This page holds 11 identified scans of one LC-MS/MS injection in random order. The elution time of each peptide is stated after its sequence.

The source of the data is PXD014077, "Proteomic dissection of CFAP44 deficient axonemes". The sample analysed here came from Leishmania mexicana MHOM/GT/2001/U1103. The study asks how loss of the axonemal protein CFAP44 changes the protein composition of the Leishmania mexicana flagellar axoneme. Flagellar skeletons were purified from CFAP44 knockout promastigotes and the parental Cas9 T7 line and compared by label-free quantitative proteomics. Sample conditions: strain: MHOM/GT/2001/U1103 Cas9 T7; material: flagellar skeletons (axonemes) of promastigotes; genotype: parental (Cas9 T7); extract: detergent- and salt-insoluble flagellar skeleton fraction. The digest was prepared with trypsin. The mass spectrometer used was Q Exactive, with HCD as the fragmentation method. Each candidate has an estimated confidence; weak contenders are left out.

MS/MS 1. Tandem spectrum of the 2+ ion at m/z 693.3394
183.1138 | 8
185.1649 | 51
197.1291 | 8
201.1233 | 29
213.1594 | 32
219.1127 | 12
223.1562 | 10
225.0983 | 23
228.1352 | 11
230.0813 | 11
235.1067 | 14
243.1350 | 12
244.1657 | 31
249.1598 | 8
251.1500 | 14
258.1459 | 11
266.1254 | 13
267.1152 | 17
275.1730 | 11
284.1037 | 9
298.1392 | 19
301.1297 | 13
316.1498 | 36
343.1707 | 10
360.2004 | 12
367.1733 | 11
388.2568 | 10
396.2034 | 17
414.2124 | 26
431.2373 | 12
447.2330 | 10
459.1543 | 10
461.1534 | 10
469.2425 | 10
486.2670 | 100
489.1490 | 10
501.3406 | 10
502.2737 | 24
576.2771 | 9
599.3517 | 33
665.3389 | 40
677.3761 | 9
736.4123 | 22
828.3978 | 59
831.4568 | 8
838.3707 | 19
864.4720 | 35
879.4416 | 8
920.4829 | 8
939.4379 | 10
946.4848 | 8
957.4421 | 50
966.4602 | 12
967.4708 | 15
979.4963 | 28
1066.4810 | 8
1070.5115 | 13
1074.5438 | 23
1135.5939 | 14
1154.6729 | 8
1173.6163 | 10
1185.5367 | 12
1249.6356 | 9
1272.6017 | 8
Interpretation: LSDLEYYAAGGAR - 0.99
Peak assignments: 183.1138 is b2-H2O, 201.1233 is b2, 298.1392 is b3-H2O, 316.1498 is b3, 343.1707 is y4-NH3, 360.2004 is y4, 414.2124 is y5-NH3, 431.2373 is y5, 502.2737 is y6, 665.3389 is y7, 828.3978 is y8, 939.4379 is y9-H2O, 957.4421 is y9, 1070.5115 is y10, 1185.5367 is y11, 1272.6017 is y12
Recorded at 43.4 min

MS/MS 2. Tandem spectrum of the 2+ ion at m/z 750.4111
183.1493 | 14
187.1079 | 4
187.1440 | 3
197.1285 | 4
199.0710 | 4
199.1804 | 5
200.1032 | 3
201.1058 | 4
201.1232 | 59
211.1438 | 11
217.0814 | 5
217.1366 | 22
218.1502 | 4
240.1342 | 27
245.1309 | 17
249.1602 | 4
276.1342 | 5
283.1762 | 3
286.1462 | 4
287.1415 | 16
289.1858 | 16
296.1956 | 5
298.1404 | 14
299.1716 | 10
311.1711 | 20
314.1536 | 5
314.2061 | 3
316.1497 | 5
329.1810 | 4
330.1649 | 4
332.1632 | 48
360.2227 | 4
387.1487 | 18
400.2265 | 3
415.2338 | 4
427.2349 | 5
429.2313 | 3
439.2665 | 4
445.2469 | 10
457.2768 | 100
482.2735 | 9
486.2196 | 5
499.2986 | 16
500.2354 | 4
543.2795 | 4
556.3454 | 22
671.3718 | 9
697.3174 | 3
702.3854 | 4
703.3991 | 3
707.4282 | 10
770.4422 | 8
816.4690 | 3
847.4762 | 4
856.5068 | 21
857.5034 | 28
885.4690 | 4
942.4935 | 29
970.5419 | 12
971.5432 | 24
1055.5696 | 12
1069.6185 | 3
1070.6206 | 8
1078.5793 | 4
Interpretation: SLMLLGDVDVPAAAK - 0.99
Peak assignments: 197.1285 is internal VP, 201.1232 is b2, 217.1366 is internal LM-CO, 218.1502 is y2, 240.1342 is internal PAA, 245.1309 is internal LM, 289.1858 is y3, 311.1711 is internal PAAA, 314.1536 is b3-H2O, 332.1632 is b3, 360.2227 is y4, 387.1487 is internal GDVD, 415.2338 is internal MLLG, 427.2349 is b4-H2O, 445.2469 is b4, 457.2768 is y5, 556.3454 is y6, 671.3718 is y7, 770.4422 is y8, 885.4690 is y9, 942.4935 is y10, 1055.5696 is y11
Recorded at 65.2 min

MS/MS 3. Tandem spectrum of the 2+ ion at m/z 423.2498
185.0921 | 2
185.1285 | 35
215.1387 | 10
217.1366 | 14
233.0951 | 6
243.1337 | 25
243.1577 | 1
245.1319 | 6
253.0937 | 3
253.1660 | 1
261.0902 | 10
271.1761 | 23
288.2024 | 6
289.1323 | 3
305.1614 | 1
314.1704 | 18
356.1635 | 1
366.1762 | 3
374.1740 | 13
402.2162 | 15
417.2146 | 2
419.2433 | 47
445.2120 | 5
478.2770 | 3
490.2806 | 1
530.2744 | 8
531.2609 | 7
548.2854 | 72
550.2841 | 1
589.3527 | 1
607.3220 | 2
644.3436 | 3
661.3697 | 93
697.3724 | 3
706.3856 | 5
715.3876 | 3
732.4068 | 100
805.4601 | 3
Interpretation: IAIEMIR - 0.99
Peak assignments: 185.1285 is b2, 215.1387 is internal IE-CO, 217.1366 is internal MI-CO, 233.0951 is internal EM-CO, 243.1337 is internal IE, 245.1319 is internal MI, 261.0902 is internal EM, 271.1761 is y2-NH3, 288.2024 is y2, 314.1704 is internal AIE, 356.1635 is internal IEM-H2O, 374.1740 is internal IEM, 402.2162 is y3-NH3, 419.2433 is y3, 445.2120 is internal AIEM, 530.2744 is y4-H2O, 531.2609 is y4-NH3, 548.2854 is y4, 644.3436 is y5-NH3, 661.3697 is y5, 732.4068 is y6
Recorded at 46.7 min

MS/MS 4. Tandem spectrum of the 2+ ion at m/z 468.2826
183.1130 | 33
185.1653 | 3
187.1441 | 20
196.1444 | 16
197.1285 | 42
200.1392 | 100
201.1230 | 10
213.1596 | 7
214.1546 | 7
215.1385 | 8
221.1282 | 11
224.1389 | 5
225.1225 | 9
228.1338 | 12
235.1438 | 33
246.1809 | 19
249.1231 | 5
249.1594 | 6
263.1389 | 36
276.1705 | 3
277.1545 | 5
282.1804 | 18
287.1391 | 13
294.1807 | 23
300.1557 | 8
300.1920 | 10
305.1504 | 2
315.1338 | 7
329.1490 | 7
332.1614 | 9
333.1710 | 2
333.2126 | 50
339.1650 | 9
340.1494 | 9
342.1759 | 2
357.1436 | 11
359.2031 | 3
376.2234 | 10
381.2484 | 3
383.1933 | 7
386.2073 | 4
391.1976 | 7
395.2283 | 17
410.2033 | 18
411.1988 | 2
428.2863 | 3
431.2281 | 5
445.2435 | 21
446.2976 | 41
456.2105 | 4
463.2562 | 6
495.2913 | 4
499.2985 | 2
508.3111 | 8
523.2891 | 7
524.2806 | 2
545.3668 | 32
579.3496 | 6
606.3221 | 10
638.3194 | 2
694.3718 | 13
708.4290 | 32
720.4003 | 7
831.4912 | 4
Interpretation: NLYVISVK - 0.99
Peak assignments: 200.1392 is a2, 215.1385 is y4-NH3^2+, 228.1338 is b2, 246.1809 is y2, 282.1804 is internal VIS-H2O, 300.1920 is internal VIS, 333.2126 is y3, 376.2234 is internal LYV, 391.1976 is b3, 428.2863 is y4-H2O, 446.2976 is y4, 463.2562 is internal YVIS, 545.3668 is y5, 708.4290 is y6
Looks chimeric with: QLDALTFK [z=2] - 294.1807 is y2, 395.2283 is y3, 508.3111 is y4, 579.3496 is y5, 694.3718 is y6
Recorded at 46.4 min

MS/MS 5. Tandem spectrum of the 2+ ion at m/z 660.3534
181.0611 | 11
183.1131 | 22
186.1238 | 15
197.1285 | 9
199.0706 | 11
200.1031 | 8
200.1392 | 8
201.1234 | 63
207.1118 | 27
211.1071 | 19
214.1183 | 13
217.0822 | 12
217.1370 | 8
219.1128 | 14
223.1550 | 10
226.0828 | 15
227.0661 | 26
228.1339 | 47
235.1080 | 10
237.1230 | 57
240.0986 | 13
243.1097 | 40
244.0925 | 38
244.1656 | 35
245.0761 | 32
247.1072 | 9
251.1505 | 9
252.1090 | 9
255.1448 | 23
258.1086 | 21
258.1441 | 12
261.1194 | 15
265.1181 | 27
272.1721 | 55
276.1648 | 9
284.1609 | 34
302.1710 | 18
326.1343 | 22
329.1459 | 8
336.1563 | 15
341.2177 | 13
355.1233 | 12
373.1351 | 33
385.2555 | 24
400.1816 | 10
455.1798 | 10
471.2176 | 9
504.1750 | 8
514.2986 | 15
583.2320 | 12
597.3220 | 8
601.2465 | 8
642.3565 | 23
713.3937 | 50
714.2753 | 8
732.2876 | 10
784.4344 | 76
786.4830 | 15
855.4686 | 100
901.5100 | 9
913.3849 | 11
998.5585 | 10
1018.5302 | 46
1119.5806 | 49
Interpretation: SITYAAAQEIPR - 0.99
Peak assignments: 183.1131 is b2-H2O, 200.1031 is internal AQ, 201.1234 is b2, 207.1118 is internal YA-CO, 214.1183 is internal AAA, 235.1080 is internal YA, 237.1230 is internal TY-CO, 240.0986 is internal QE-H2O, 247.1072 is internal TY-H2O, 255.1448 is y2-NH3, 258.1086 is internal QE, 265.1181 is internal TY, 272.1721 is y2, 284.1609 is b3-H2O, 302.1710 is b3, 329.1459 is internal AQE, 336.1563 is internal TYA, 385.2555 is y3, 400.1816 is internal AAQE, 514.2986 is y4, 642.3565 is y5, 713.3937 is y6, 784.4344 is y7, 855.4686 is y8, 1018.5302 is y9, 1119.5806 is y10
Recorded at 41.4 min

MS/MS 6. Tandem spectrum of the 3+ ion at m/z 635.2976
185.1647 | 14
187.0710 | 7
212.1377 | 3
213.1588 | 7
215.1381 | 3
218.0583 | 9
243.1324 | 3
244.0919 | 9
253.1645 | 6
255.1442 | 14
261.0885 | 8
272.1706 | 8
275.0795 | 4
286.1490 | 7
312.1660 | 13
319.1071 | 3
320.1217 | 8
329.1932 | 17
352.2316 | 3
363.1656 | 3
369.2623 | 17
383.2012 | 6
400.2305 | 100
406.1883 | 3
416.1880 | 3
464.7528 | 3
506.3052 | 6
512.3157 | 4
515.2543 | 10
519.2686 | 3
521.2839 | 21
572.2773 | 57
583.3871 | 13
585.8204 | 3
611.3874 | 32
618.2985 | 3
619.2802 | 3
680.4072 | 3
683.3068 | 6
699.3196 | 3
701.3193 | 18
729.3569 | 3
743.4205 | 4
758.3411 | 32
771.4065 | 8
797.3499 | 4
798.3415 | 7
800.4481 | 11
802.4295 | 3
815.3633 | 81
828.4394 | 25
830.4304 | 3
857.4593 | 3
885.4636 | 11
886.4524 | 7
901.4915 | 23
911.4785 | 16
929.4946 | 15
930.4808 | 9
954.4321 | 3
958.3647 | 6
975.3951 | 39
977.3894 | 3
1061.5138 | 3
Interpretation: VLRLEC[Carbamidomethyl]GTC[Carbamidomethyl]GGEGDAGPR - 0.99
Peak assignments: 185.1647 is a2, 187.0710 is internal GE, 213.1588 is b2, 215.1381 is internal LE-CO, 218.0583 is internal C[Carbamidomethyl]G, 243.1324 is internal LE, 244.0919 is internal GGE, 255.1442 is y2-NH3, 272.1706 is y2, 275.0795 is internal C[Carbamidomethyl]GG, 312.1660 is y3-NH3, 319.1071 is internal C[Carbamidomethyl]GT, 329.1932 is y3, 352.2316 is b3-NH3, 369.2623 is b3, 383.2012 is y4-NH3, 400.2305 is y4, 512.3157 is internal LRLE, 515.2543 is y5, 572.2773 is y6, 611.3874 is b5, 683.3068 is y7-H2O, 701.3193 is y7, 758.3411 is y8, 797.3499 is y9-H2O, 798.3415 is y9-NH3, 800.4481 is a7, 815.3633 is y9, 828.4394 is b7, 901.4915 is a8, 911.4785 is b8-H2O, 929.4946 is b8, 958.3647 is y10-NH3, 975.3951 is y10
Recorded at 29.7 min

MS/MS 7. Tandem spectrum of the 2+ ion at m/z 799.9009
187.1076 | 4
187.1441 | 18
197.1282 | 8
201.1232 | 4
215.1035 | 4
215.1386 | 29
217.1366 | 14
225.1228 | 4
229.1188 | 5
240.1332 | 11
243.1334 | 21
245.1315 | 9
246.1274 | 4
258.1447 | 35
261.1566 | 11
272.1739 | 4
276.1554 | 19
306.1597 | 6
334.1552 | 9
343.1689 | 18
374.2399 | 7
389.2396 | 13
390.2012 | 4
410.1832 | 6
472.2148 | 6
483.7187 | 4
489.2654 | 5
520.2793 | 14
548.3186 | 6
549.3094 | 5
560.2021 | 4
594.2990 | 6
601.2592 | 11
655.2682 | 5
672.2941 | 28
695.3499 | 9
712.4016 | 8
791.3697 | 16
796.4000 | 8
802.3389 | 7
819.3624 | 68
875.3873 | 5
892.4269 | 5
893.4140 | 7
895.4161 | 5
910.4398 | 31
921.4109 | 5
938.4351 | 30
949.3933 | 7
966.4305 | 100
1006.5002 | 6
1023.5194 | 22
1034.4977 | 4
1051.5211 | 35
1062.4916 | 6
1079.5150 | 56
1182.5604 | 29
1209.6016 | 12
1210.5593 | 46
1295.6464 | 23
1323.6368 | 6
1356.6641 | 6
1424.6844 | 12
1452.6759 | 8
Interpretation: RADEEAFFIMLEK - 0.99
Peak assignments: 215.1386 is internal LE-CO, 217.1366 is internal IM-CO, 225.1228 is internal LE-H2O, 243.1334 is internal LE, 245.1315 is internal IM, 258.1447 is y2-H2O, 276.1554 is y2, 343.1689 is b3, 389.2396 is y3, 410.1832 is b7^2+, 472.2148 is b4, 483.7187 is b8^2+, 520.2793 is y4, 601.2592 is b5, 655.2682 is b6-NH3, 672.2941 is b6, 791.3697 is a7, 802.3389 is b7-NH3, 819.3624 is b7, 938.4351 is a8, 966.4305 is b8, 1051.5211 is a9, 1062.4916 is b9-NH3, 1079.5150 is b9, 1182.5604 is a10, 1210.5593 is b10, 1295.6464 is a11, 1323.6368 is b11, 1424.6844 is y12-H2O, 1452.6759 is b12
Recorded at 65.4 min

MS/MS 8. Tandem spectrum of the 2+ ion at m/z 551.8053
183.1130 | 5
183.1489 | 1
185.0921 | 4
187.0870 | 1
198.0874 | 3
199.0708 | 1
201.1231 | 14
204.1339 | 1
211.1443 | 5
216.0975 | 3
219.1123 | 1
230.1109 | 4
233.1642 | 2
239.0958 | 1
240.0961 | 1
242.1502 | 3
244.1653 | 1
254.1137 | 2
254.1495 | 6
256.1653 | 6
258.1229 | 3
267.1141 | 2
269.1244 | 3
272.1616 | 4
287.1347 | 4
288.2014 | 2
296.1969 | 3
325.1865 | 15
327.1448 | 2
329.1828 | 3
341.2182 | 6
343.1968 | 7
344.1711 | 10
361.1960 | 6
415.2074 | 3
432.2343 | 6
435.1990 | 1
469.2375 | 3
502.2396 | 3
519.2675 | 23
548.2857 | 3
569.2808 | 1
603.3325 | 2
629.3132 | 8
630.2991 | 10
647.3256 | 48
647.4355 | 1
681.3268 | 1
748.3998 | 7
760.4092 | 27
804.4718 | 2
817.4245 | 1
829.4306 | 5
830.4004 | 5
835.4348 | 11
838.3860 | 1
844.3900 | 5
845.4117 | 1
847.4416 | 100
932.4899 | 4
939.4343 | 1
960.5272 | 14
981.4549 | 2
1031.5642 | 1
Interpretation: AAISIQSAWR - 0.99
Peak assignments: 183.1130 is internal IS-H2O, 198.0874 is internal QS-H2O, 201.1231 is internal IS, 216.0975 is internal QS, 242.1502 is internal IQ, 254.1495 is internal AIS-H2O, 256.1653 is b3, 258.1229 is internal AW, 269.1244 is internal QSA-H2O, 272.1616 is internal AIS, 287.1347 is internal QSA, 325.1865 is b4-H2O, 329.1828 is internal SIQ, 343.1968 is b4, 344.1711 is y2-NH3, 361.1960 is y2, 415.2074 is y3-NH3, 432.2343 is y3, 502.2396 is y4-NH3, 519.2675 is y4, 629.3132 is y5-H2O, 630.2991 is y5-NH3, 647.3256 is y5, 760.4092 is y6, 829.4306 is y7-H2O, 847.4416 is y7, 960.5272 is y8, 1031.5642 is y9
Recorded at 47.9 min

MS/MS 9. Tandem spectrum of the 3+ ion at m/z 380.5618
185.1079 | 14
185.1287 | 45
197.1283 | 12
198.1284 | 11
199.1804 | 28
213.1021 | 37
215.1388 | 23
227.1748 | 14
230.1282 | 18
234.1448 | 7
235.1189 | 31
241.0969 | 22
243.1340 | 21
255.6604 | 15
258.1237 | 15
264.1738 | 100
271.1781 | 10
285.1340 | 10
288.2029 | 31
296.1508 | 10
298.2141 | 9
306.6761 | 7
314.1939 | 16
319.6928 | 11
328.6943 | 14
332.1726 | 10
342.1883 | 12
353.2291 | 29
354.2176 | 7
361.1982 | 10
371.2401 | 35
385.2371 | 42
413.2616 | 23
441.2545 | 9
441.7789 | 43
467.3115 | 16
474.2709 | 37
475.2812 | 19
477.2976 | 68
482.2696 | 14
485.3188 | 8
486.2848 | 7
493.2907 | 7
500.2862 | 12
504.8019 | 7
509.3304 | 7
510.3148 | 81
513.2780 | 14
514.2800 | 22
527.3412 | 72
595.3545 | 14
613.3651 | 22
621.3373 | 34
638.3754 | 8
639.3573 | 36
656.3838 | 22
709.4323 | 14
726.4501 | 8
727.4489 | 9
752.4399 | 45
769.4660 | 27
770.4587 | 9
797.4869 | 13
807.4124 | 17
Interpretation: WAILEPVRR - 0.99
Peak assignments: 185.1287 is internal AI, 197.1283 is internal PV, 199.1804 is internal IL-CO, 215.1388 is internal LE-CO, 227.1748 is internal IL, 230.1282 is a2, 243.1340 is internal LE, 255.6604 is y4-NH3^2+, 258.1237 is b2, 264.1738 is y4^2+, 298.2141 is internal AIL, 314.1939 is y2-NH3, 319.6928 is y5-H2O^2+, 328.6943 is y5^2+, 353.2291 is internal PVR, 385.2371 is y6^2+, 413.2616 is y3-NH3, 441.7789 is y7^2+, 474.2709 is b8-H2O^2+, 477.2976 is y8^2+, 482.2696 is internal EPVR, 509.3304 is y4-H2O, 510.3148 is y4-NH3, 527.3412 is y4, 638.3754 is y5-H2O, 639.3573 is y5-NH3, 656.3838 is y5, 752.4399 is y6-NH3, 769.4660 is y6
Recorded at 47.5 min

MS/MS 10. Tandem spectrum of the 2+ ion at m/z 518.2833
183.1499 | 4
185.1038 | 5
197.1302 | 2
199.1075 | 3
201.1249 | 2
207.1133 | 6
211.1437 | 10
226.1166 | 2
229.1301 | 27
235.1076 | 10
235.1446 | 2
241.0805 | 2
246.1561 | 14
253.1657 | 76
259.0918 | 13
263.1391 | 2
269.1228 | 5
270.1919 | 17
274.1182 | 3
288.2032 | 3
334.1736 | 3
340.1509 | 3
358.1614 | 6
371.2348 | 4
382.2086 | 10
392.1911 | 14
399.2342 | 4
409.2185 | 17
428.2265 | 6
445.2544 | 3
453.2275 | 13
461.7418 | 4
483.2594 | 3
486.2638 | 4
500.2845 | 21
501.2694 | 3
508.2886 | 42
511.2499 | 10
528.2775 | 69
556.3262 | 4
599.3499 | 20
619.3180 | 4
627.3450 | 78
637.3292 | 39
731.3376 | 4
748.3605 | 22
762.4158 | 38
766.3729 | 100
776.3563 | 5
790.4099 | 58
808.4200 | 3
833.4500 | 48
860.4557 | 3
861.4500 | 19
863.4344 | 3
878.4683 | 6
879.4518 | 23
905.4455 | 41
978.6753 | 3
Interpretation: LREEVYAR - 0.99
Peak assignments: 207.1133 is internal YA-CO, 229.1301 is y2-NH3, 235.1076 is internal YA, 235.1446 is internal VY-CO, 241.0805 is internal EE-H2O, 246.1561 is y2, 253.1657 is b2-NH3, 259.0918 is internal EE, 263.1391 is internal VY, 270.1919 is b2, 334.1736 is internal VYA, 340.1509 is internal EEV-H2O, 358.1614 is internal EEV, 371.2348 is a3, 382.2086 is b3-NH3, 392.1911 is y3-NH3, 399.2342 is b3, 409.2185 is y3, 453.2275 is y7-NH3^2+, 461.7418 is y7^2+, 500.2845 is a4, 508.2886 is y4, 511.2499 is b4-NH3, 528.2775 is b4, 599.3499 is a5, 619.3180 is y5-H2O, 627.3450 is b5, 637.3292 is y5, 748.3605 is y6-H2O, 762.4158 is a6, 766.3729 is y6, 790.4099 is b6, 833.4500 is a7, 861.4500 is b7, 905.4455 is y7-NH3
Recorded at 19.7 min

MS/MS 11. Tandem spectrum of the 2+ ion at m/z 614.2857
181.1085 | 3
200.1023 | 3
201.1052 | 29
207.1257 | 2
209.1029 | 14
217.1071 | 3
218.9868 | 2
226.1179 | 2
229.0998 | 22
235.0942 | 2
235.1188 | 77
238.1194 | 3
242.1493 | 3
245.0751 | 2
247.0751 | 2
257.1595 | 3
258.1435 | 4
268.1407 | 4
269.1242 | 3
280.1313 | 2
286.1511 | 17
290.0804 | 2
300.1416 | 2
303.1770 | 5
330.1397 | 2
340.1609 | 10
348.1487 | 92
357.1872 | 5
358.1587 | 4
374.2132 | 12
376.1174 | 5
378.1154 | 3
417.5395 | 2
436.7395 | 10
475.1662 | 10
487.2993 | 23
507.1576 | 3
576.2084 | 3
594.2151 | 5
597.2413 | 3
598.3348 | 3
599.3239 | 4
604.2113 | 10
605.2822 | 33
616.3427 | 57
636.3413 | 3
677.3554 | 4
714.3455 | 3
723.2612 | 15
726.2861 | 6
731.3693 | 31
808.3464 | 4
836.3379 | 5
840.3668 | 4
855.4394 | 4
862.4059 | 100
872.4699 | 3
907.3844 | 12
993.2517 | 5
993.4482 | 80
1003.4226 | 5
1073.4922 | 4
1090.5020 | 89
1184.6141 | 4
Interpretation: HPMMDELAQR - 0.99
Peak assignments: 200.1023 is internal AQ, 201.1052 is internal PM-CO, 207.1257 is a2, 217.1071 is b2-H2O, 229.0998 is internal PM, 235.1188 is b2, 245.0751 is internal DE, 247.0751 is internal MD, 286.1511 is y2-NH3, 303.1770 is y2, 348.1487 is b3-H2O, 357.1872 is y3-NH3, 358.1587 is internal DEL, 374.2132 is y3, 376.1174 is internal MDE, 378.1154 is internal MMD, 475.1662 is internal PMMD, 487.2993 is y4, 507.1576 is internal MMDE, 594.2151 is b5-H2O, 598.3348 is y5-H2O, 604.2113 is internal PMMDE, 605.2822 is prec-H2O^2+, 616.3427 is y5, 714.3455 is y6-NH3, 723.2612 is b6-H2O, 731.3693 is y6, 836.3379 is b7-H2O, 862.4059 is y7, 907.3844 is b8-H2O, 993.4482 is y8, 1090.5020 is y9
Recorded at 29.3 min